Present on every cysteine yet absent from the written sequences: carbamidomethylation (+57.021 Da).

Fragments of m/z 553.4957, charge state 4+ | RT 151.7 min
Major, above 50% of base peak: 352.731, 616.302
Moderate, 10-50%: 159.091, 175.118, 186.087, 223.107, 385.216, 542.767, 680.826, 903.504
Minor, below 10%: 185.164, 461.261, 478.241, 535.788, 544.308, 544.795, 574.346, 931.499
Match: SYGNENWEFEADGLMHRR
Est. probability: 0.90
Modifications: none
Molecular formula: C95H135N29O31S
Monoisotopic mass: 2209.9599 Da
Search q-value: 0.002
Observed mass: 2209.954 Da
Labelled peaks: 175.12: y1 +R; 385.22: y6++; 542.77: y9++ +EAD; 616.30: y10++ +F; 680.83: y11++ +E; 223.11: a2; 159.09: immonium W

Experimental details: Species sampled: Pseudomonas putida KT2440. Conditions of this sample: strain: PaW85 (KT2440 isogenic); material: whole cells; genotype: rluA deletion; medium: M9 glucose + casamino acids; time: mid-log phase. Cleaved with trypsin. Instrument = LTQ Orbitrap XL.